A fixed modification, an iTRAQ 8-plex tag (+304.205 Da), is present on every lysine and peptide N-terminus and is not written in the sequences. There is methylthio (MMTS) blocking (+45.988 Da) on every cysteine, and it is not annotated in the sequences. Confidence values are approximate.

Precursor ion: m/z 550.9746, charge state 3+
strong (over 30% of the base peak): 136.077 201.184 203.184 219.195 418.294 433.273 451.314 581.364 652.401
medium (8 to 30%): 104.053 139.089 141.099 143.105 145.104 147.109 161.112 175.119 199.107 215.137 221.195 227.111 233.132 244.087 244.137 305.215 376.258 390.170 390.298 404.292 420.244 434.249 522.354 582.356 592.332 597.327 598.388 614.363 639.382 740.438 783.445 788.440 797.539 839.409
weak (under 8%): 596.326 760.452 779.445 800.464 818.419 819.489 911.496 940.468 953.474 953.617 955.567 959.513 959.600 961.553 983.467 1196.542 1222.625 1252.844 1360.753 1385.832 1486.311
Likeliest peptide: LYAMQTGMK
Probability: 0.99
PTMs: only the fixed ones | Chemical formula: C59[13C]14H123N17[15N]2O19S2 | Calculated monoisotopic mass: 1649.9094 Da | Precursor error: -4.5 ppm | Share of listed intensity explained: 38% | Bonds covered: 8 of 8 | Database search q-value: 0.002 | Source protein: Vacuolar protein sorting-associated protein VTA1 homolog (VTA1, Q9NP79) | Residues: 40-48 | Observed mass: 1649.902 Da | Order not shown by the fragments: none
What each peak is: {"y1+": 451.314, "imm Y": 136.077, "b1+": 418.294, "b3+": 652.401, "b2+": 581.364, "intact tag": 305.215, "y2+": 582.356, "imm M": 104.053, "a1+": 390.298, "b4+": 783.445, "y3+": 639.382, "y4+": 740.438, "b5+": 911.496}

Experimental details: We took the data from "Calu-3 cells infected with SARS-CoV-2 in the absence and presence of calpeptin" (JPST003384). The biological material was derived from Homo sapiens. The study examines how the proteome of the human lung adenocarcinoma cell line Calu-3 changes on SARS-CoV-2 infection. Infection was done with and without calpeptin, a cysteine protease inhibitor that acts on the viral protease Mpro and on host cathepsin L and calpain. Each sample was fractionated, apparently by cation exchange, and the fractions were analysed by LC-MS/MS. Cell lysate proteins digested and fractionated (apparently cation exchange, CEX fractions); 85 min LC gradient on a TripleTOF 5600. Sample details: strain: Calu-3; material: cells. Digestion of the proteins employed trypsin. The measurements were made on TripleTOF 5600.